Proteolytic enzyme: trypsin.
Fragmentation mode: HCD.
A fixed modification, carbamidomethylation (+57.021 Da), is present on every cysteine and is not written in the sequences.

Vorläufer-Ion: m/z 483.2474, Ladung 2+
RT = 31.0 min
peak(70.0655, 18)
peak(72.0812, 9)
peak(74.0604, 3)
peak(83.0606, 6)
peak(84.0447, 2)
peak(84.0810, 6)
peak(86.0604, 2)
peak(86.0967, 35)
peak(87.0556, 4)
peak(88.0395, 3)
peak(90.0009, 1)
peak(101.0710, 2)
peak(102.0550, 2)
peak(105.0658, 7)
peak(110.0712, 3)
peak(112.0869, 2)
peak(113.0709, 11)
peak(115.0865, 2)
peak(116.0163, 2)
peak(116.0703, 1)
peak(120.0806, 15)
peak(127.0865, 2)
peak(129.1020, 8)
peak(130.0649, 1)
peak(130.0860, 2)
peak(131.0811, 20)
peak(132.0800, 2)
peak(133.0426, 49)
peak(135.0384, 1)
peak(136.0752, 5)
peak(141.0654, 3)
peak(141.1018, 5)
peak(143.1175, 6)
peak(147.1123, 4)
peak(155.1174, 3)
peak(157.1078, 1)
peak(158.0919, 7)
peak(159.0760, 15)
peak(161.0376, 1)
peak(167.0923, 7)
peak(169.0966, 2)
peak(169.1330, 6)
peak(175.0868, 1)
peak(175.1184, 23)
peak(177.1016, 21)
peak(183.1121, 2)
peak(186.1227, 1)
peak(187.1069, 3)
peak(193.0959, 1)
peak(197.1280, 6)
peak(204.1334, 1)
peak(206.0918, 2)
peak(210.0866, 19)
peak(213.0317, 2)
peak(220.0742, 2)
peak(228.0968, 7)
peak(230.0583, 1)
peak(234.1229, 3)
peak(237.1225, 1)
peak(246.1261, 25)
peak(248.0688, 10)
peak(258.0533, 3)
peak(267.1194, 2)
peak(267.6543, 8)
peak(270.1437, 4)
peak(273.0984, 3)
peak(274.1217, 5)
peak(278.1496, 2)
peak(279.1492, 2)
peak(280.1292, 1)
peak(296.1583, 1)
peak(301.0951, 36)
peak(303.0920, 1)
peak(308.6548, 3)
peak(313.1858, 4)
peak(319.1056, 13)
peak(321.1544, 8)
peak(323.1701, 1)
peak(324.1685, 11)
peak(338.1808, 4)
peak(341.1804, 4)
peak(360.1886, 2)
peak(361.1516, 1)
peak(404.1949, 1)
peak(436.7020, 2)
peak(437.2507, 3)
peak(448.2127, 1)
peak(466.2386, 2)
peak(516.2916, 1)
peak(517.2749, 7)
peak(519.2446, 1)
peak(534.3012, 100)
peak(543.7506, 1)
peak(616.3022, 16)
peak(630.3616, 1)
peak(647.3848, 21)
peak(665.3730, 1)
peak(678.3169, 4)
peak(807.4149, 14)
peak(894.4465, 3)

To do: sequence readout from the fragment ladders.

The precursor appears at m/z 483.2474 with charge 2+; its neutral mass is 964.480 Da.

With water plus a proton (19.018) as the starting point, the y ladder from the C-terminus reads:
y1 175.1184: +156.1006 = R
y2 338.1808: +163.0624 = Y
y3 437.2507: +99.0699 = V
y4 534.3012: +97.0505 = P
y5 647.3848: +113.0836 = L/I
y6 807.4149: +160.0301 = C(+57.02)
y7 894.4465: +87.0316 = S
The gap from the last y ion to the whole peptide (MH+) is 71.04, which corresponds to A

b-ion ladder, read starting at the N-terminus, from a single proton (1.007):
b2 159.0760: +158.0687 = a gap (could be A + S, or G + T, in either order)
b3 319.1056: +160.0296 = C(+57.02)

Match: ASCLPVYR, calculated mass 964.480 Da. The ladders do not distinguish L from I.

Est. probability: 99%
Annotation:
70.0655,immonium P
72.0812,immonium V
86.0967,immonium L/I
112.0869,immonium R-NH3
131.0811,a2
133.0426,immonium C(cam)
136.0752,immonium Y
141.0654,b2-H2O
157.1078,y1-H2O
158.0919,y1-NH3
159.0760,b2
169.1330,int(PV-CO)
175.1184,y1
197.1280,int(PV)
220.0742,int(SC-CO)
230.0583,int(SC-H2O)
246.1261,int(CL-CO)
248.0688,int(SC)
267.6543,y4 2+
274.1217,int(CL)
301.0951,b3-H2O
319.1056,b3
321.1544,y2-NH3
338.1808,y2
360.1886,int(PVY)
361.1516,int(SCL)
437.2507,y3
516.2916,y4-H2O
517.2749,y4-NH3
534.3012,y4
630.3616,y5-NH3
647.3848,y5
807.4149,y6
894.4465,y7